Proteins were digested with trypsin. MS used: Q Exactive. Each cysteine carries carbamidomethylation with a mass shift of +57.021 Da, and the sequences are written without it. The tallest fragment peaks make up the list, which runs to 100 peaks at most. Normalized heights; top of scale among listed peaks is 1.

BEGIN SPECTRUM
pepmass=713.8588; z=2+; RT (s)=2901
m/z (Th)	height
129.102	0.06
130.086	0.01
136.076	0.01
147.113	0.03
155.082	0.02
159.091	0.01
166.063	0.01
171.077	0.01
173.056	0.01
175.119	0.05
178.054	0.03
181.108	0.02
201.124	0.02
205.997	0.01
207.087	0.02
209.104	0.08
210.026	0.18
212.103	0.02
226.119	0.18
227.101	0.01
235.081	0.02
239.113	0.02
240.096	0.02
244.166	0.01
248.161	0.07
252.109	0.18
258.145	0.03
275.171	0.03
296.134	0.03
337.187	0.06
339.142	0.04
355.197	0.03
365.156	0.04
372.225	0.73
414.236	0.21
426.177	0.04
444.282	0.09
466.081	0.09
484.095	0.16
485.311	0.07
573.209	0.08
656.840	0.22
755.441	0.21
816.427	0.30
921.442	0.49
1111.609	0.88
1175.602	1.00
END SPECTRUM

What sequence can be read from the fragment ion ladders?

The precursor, m/z 713.8588 with charge state 2+, has neutral mass 1425.703 Da.

From a start of water plus a proton (19.018), the y ions read from the C-terminal end:
y1 147.113: +128.095 = K
y2 275.171: +128.058 = Q
y3 372.225: +97.054 = P
y4 485.311: +113.086 = L/I
y? 755.441: +270.130 = a gap that could be N + R
y? 1175.602: +420.161 = a gap that this step does not resolve
From the final y ion to the full peptide (MH+): 251.11 = a gap that could be H + N

b series | from N-terminus | start H+ (1.007):
b2 252.109: +251.102 = a gap that could be H + N
b3 339.142: +87.033 = S
b4 426.177: +87.035 = S
b5 573.209: +147.032 = M(+15.99)

b 573.209 plus y 755.441 differs from the neutral mass plus two protons by 99.07 = V

Putting the steps together: [251.102 Da]SSM[Oxidation]V[270.130 Da]LPQK. This is not a full sequence. L stands for leucine or isoleucine, which have the same mass.

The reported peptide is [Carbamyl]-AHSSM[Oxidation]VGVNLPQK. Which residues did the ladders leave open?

[Carbamyl]-AH accounts for the 251.102 gap (calc. 251.102).
GVN accounts for the 270.130 gap (calc. 270.133).
The whole peptide comes to 1425.703 Da, against 1425.703 measured.

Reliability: 0.90
Matched peaks: {"y1-H2O": 129.10, "y1-NH3": 130.09, "y1": 147.11, "internal PQ": 226.12, "b2": 252.11, "y2-NH3": 258.15, "y2": 275.17, "b3": 339.14, "y3-NH3": 355.20, "b7 2+": 365.16, "y3": 372.23, "b4": 426.18, "y4": 485.31, "b5": 573.21, "y12 2+": 656.84, "y7": 755.44, "y11-CH4SO": 1111.61, "y11": 1175.60}